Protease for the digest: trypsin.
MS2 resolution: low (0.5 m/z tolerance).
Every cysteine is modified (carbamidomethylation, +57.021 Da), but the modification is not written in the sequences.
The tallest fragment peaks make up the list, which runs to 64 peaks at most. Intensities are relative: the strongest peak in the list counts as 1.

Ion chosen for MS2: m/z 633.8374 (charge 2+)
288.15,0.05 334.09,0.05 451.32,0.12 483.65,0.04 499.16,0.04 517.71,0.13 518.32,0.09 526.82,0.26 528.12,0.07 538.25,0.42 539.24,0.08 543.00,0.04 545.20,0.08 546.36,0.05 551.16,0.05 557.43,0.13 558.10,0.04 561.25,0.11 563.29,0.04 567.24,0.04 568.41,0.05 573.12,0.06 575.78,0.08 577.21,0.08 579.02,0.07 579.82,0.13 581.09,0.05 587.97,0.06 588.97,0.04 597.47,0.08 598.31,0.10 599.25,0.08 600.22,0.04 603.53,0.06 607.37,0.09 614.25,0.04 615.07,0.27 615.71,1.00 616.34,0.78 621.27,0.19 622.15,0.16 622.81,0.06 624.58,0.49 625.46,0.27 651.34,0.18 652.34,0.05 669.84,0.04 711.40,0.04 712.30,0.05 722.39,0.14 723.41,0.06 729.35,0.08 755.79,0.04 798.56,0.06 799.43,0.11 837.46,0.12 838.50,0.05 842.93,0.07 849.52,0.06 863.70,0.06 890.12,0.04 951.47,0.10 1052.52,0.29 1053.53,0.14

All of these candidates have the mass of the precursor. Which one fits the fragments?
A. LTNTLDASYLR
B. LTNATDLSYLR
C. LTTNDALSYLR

Choose C, LTTNDALSYLR.

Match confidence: confident, 99%
Peaks accounted for:
y3 +YLR: 451.32
y4 +S: 538.25
y5 +L: 651.34
y6 +A: 722.39
y7 +D: 837.46
y8 +N: 951.47
y9 +T: 1052.52
y9(2+): 526.82
y10(2+) +T: 577.21
b5: 545.20
b6 +A: 616.34
b7 +L: 729.35
b5-17: 528.12
b6-18: 598.31
b7-18: 711.40
b7-17: 712.30
b8-17: 799.43
precursor-18(2+): 624.58
y4 13C: 539.24
y5 13C: 652.34
y6 13C: 723.41
y7 13C: 838.50
y9 13C: 1053.53